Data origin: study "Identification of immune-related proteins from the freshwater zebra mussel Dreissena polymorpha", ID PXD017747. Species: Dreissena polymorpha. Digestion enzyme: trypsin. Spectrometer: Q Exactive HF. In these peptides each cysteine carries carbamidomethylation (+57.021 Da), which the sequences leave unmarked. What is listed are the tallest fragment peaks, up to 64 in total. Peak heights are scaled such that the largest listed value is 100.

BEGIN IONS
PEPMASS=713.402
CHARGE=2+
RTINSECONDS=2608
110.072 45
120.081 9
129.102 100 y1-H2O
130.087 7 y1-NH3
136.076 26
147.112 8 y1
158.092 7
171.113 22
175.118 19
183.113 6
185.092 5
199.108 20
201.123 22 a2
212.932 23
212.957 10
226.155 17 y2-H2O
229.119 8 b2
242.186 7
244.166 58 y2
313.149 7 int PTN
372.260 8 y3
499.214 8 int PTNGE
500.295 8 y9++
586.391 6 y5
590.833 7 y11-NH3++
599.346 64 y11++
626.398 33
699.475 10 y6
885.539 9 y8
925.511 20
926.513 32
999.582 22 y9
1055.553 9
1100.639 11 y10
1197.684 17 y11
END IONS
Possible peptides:
1. IDPTNGEITLKPK [near certain, 99%]
Formula: C63H108N16O21 | Intensity explained: 57% | Bonds covered: 9 of 12 | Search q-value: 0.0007 | From protein: Cadherin (DPMN_007529, A0A9D4MXI7) | Observed mass: 1424.789 Da | Order taken from the database: I1-D2, G6-E7, T9-L10